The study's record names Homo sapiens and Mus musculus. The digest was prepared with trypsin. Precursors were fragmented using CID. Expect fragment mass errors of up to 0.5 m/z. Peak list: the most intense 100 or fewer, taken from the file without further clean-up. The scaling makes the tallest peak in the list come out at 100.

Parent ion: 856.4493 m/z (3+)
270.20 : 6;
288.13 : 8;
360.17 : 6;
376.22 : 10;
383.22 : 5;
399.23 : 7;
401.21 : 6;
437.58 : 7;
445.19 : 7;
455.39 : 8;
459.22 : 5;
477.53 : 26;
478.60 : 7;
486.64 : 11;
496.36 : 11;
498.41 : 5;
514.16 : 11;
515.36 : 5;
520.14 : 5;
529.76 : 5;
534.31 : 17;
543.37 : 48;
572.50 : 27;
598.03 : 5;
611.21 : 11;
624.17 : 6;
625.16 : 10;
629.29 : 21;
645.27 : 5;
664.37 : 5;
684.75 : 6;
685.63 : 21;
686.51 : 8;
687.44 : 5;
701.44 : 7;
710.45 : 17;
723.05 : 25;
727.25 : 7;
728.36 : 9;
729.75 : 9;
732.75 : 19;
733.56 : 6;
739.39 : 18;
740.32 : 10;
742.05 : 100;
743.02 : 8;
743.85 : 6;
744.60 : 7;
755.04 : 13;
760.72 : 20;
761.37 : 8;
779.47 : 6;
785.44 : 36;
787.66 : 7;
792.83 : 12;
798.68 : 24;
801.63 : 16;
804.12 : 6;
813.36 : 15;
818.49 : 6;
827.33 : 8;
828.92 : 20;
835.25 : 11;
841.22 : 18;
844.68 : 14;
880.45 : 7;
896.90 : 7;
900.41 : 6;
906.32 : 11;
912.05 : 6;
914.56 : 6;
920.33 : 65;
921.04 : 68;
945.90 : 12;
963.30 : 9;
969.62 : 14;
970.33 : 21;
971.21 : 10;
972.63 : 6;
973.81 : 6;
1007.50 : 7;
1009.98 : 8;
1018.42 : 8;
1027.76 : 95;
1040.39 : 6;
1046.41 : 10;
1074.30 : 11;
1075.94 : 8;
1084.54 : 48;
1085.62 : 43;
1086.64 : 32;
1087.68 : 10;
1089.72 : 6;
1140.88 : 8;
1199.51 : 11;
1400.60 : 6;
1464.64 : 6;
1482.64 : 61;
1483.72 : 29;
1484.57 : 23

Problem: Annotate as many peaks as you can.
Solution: 742.05 [y10 2+]; 1027.76 [y13 2+]; 920.33 [y11 2+]; 1482.64 [y10]; 1084.54 [y7]; 543.37 [b8 2+]; 1483.72 [y10 isotope]; 723.05 [y14 3+]; 798.68 [y16 3+]; 970.33 [y12 2+]; 629.29 [b6]; 760.72 [y15 3+]; 739.39 [y4]; 710.45 [b7-H2O]; 1199.51 [y8]; 514.16 [b5]; 496.36 [b5-H2O]; 376.22 [y1]; 1046.41 [b16 2+]; 740.32 [y4 isotope]; 728.36 [b7]; 1140.88 [y15 2+]; 288.13 [b3]; 401.21 [b4]; 972.63 [b15 2+]; 270.20 [b3-H2O]; 1464.64 [y10-H2O]; 383.22 [b4-H2O]; 459.22 [y2-H2O]

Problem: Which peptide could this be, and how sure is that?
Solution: SSILLDVK[TMT6plex]PWDDETDM[Oxidation]TK[TMT6plex]
Probability: 0.99